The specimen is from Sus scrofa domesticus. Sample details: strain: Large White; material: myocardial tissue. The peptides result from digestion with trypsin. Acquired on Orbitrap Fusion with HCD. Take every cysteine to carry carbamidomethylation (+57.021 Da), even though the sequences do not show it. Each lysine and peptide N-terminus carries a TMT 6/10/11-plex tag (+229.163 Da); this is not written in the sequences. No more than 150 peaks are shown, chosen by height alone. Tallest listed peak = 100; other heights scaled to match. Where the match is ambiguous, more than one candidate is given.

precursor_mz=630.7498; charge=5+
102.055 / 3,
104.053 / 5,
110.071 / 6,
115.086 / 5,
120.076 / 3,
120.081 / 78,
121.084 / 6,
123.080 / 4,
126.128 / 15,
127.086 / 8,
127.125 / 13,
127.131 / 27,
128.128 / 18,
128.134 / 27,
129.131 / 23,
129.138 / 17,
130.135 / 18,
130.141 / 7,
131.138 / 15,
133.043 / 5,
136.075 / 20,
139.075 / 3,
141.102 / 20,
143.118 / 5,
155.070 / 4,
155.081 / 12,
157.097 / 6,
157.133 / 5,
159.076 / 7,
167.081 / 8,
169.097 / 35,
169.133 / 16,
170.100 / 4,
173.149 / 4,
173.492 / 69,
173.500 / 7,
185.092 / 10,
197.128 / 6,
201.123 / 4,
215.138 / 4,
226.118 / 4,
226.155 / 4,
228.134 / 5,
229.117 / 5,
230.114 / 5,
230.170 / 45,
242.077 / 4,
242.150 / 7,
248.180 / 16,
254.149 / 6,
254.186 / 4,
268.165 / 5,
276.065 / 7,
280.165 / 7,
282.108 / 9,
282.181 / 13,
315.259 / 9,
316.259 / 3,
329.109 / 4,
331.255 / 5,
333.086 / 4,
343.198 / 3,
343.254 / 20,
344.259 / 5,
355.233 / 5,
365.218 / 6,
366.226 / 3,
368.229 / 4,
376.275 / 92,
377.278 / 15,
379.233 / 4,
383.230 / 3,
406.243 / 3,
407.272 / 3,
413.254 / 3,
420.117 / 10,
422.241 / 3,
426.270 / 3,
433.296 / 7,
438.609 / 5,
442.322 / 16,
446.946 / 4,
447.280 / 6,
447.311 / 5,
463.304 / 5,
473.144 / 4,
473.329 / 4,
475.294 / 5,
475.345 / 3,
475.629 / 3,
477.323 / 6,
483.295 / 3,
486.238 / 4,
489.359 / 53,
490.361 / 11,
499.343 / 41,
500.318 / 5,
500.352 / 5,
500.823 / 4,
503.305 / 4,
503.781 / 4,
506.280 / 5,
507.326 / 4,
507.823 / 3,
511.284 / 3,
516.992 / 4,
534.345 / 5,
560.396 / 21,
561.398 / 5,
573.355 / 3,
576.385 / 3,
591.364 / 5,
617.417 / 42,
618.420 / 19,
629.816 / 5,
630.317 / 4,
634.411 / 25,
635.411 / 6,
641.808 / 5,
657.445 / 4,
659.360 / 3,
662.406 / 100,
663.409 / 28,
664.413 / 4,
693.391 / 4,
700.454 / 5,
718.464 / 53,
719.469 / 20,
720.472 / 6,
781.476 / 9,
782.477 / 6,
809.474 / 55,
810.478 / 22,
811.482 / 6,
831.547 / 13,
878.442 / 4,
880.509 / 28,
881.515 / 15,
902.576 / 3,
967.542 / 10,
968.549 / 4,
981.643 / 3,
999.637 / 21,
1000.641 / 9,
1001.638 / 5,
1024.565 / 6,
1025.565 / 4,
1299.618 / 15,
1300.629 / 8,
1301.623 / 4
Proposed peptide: IVGYFASGCDPSIMGIGPVPAITGALK, confident
Mods: only the fixed ones | Formula: C138[13C]8H235N31[15N]2O39S2 | Calculated monoisotopic mass: 3148.7070 Da | Taxon: Sus scrofa
Explained peaks:
* 104.053 = imm. M
* 120.081 = imm. F
* 121.084 = imm. F isotope
* 126.128 = reporter
* 127.086 = int(GP-CO)
* 127.125 = reporter
* 127.131 = reporter
* 128.128 = reporter
* 128.134 = reporter
* 129.131 = reporter
* 129.138 = reporter
* 130.135 = reporter
* 130.141 = reporter
* 131.138 = reporter
* 133.043 = imm. C(cam)
* 136.075 = imm. Y
* 141.102 = int(PA-CO)
* 155.081 = int(GP)
* 157.097 = int(VG)
* 159.076 = int(AS)
* 167.081 = int(PS-H2O)
* 169.097 = int(PA)
* 169.133 = int(PV-CO)
* 170.100 = int(PA) isotope
* 185.092 = int(PS)
* 197.128 = int(PV)
* 201.123 = int(SI)
* 215.138 = int(IT)
* 228.134 = int(GIG)
* 230.114 = int(TGA)
* 230.170 = whole tag
* 242.150 = int(GAL)
* 254.149 = int(GPV)
* 268.165 = int(IGP)
* 276.065 = int(CD)
* 282.181 = int(PAI)
* 315.259 = a1
* 316.259 = a1 isotope
* 333.086 = int(GCD)
* 343.198 = int(AITG)
* 343.254 = b1
* 344.259 = b1 isotope
* 365.218 = int(PVPA)
* 376.275 = y1
* 377.278 = y1 isotope
* 383.230 = int(PAIT)
* 407.272 = y6-H2O 2+
* 420.117 = int(SGCD)
* 442.322 = b2
* 486.238 = int(PSIMG)
* 489.359 = y2
* 490.361 = y2 isotope
* 499.343 = b3
* 500.318 = y8 2+
* 500.352 = b3 isotope
* 500.823 = y8 2+ isotope
* 511.284 = int(PAITGA)
* 560.396 = y3
* 561.398 = y3 isotope
* 617.417 = y4
* 618.420 = y4 isotope
* 634.411 = a4
* 635.411 = a4 isotope
* 662.406 = b4
* 663.409 = b4 isotope
* 664.413 = b4 2nd isotope
* 700.454 = y5-H2O
* 718.464 = y5
* 719.469 = y5 isotope
* 720.472 = y5 2nd isotope
* 781.476 = a5
* 782.477 = a5 isotope
* 809.474 = b5
* 810.478 = b5 isotope
* 811.482 = b5 2nd isotope
* 831.547 = y6
* 880.509 = b6
* 881.515 = b6 isotope
* 967.542 = b7
* 968.549 = b7 isotope
* 999.637 = y8
* 1000.641 = y8 isotope
* 1001.638 = y8 2nd isotope
* 1024.565 = b8
* 1025.565 = b8 isotope
* 1299.618 = b10
* 1300.629 = b10 isotope
* 1301.623 = b10 2nd isotope